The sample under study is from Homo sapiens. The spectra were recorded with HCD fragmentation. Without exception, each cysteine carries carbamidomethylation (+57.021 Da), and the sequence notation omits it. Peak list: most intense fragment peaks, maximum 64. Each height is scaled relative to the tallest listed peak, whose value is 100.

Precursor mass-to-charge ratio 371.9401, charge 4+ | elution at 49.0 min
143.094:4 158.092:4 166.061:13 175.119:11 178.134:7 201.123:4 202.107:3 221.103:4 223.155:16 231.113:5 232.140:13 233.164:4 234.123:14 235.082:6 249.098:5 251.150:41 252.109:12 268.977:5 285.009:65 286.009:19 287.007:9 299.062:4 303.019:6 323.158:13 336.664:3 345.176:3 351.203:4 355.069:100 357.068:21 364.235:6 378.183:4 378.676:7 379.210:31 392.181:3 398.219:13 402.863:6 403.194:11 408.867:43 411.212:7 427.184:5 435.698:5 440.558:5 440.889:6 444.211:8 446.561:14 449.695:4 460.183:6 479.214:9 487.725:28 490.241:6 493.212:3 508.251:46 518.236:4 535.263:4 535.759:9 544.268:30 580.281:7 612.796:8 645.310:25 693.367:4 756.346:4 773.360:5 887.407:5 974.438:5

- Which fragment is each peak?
  y1 +R (175.119), y2 +G (232.140), y3 +F (379.210), y4 +E (508.251), y5 +H (645.310), y5(2+) (323.158), y7 +NQ (887.407), y7(2+) (444.211), y8 +S (974.438), y8(2+) (487.725), y9(2+) +L (544.268), y10(2+) +H (612.796), y10(3+) (408.867), y11(3+) +L (446.561), b3 +FLH (398.219), y1-NH3 (158.092), y4-H2O (490.241), y6-NH3 (756.346), y6-H2O(2+) (378.183), y6-NH3(2+) (378.676), y7-NH3(2+) (435.698), y8-NH3(2+) (479.214), y9-H2O(2+) (535.263), y9-NH3(2+) (535.759), a2 (233.164), int. LS (201.123), int. LH-CO (223.155), int. LH (251.150), int. LHL (364.235)

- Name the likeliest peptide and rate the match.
  FLHLSNQHEFGR [very high, 99%]

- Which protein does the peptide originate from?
  Multifunctional procollagen lysine hydroxylase and glycosyltransferase LH3 (PLOD3, O60568), residues 503 to 514.

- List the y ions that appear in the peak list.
  y1, y2, y3, y4, y5, y7, y8, y9, y10 and y11.

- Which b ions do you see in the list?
  b3.

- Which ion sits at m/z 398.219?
  The ion observed at m/z 398.219 is b3. It represents the first 3 residues (FLH), charge 1+.